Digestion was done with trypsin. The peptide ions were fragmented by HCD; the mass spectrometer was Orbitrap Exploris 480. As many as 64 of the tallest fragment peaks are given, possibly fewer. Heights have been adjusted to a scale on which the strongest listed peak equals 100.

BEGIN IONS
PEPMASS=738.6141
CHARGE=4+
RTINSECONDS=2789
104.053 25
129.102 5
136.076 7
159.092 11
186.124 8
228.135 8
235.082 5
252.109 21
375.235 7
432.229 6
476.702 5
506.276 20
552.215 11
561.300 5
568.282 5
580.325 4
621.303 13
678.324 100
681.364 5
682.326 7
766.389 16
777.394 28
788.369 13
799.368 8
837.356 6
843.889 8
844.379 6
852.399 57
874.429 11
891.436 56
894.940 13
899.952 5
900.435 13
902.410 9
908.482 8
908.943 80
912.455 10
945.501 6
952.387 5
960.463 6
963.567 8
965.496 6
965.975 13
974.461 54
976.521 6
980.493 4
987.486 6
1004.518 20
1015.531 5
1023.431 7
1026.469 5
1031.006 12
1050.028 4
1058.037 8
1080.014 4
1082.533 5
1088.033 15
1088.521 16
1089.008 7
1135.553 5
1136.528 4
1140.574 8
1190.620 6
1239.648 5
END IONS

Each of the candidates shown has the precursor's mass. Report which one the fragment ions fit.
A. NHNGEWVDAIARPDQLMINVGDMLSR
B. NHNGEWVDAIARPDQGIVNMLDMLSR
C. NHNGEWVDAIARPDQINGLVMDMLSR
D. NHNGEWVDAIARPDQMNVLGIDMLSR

A; NHNGEWVDAIARPDQLMINVGDMLSR.

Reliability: 99%
Peak identities:
y3 +LSR: 375.235
y4 +M: 506.276
y5 +D: 621.303
y6 +G: 678.324
y7 +V: 777.394
y8 +N: 891.436
y9 +I: 1004.518
y10 +M: 1135.553
y10(2+): 568.282
y19(2+): 1058.037
b2 +NH: 252.109
b5 +NGE: 552.215
b7 +WV: 837.356
b8 +D: 952.387
b8(2+): 476.702
b9 +A: 1023.431
b10 +I: 1136.528
b12(2+) +AR: 682.326
b14(2+) +PD: 788.369
b15(2+) +Q: 852.399
b16(2+) +L: 908.943
b17(2+) +M: 974.461
b18(2+) +I: 1031.006
b19(2+) +N: 1088.033
y9-NH3: 987.486
b2-NH3: 235.082
b15-NH3(2+): 843.889
b16-NH3(2+): 900.435
int. IN: 228.135
M immonium: 104.053
W immonium: 159.092